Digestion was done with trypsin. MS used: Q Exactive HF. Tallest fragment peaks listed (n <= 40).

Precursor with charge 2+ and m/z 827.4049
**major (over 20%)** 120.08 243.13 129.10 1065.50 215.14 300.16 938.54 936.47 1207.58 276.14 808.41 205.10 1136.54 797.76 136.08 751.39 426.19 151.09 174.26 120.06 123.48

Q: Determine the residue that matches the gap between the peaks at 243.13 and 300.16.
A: They sit 57.03 apart, and that matches glycine (G) (residue mass 57.02).

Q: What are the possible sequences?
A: LEGFAAEQGSFGVWR
Probability: 99%

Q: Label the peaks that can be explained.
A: 120.08 F immonium, 205.10 internal GF, 215.14 a2, 243.13 b2, 276.14 internal GFA, 300.16 b3, 751.39 y6, 808.41 y7, 936.47 y8, 1065.50 y9, 1136.54 y10, 1207.58 y11

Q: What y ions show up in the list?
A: y6, y7, y8, y9, y10 and y11.

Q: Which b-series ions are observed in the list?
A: b2 and b3.

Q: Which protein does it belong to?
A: SMP-30/Gluconolactonase/LRE-like region domain-containing protein (IFM46972_03115, A0A8H3NC31, Aspergillus udagawae), residues 124 to 138; it is shared, with other genes numbering 3.